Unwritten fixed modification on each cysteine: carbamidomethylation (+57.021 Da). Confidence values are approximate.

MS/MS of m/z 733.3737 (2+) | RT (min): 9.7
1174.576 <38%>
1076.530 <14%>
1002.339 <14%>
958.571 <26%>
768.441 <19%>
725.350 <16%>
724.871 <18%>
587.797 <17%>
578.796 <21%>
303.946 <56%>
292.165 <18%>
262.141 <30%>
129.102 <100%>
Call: YKENYHQIKDK
Estimated confidence: strong
Alternative assignments: none
Modified residues: none | Chemical formula: C66H100N18O20 | Theoretical neutral mass: 1464.7361 Da | Precursor error: -2.2 ppm | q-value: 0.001 | Order taken from the database: Y1-K2, E3-Y5, H6-I8, D10-K11
Peak labels: 129.10 y1-18; 262.14 y2; 292.17 b2; 578.80 y9-18^2; 587.80 y9^2; 724.87 p-17^2; 768.44 y6; 1076.53 b8; 1174.58 y9

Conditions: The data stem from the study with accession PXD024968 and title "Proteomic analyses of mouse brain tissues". The analysed material came from Mus musculus. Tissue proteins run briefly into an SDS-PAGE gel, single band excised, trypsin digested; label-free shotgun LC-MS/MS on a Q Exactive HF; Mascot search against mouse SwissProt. Proteolysis: trypsin. Tandem mass spectra were obtained on Q Exactive HF by means of HCD fragmentation.